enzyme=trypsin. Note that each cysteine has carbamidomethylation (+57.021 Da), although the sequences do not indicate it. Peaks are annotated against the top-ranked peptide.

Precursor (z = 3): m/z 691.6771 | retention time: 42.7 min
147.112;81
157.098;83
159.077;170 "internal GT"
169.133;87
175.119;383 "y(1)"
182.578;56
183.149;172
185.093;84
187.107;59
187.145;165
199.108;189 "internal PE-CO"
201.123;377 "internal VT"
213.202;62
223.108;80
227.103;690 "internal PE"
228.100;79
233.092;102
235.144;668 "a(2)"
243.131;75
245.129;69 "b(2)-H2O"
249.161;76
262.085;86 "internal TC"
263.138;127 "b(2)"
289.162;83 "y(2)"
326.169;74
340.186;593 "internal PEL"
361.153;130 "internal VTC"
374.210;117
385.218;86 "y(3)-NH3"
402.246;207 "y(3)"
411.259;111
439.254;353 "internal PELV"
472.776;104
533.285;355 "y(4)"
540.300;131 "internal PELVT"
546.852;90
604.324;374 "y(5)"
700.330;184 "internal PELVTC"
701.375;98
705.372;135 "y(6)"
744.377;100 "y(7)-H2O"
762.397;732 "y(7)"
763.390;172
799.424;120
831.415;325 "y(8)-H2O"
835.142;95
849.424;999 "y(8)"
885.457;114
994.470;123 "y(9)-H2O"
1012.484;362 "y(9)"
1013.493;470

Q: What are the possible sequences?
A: VYPELVTCVYSGTAMLNR
Chance of being right: 0.99
Other contenders: none

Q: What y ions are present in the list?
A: y1, y2, y3, y4, y5, y6, y7, y8 and y9.

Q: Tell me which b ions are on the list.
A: b2.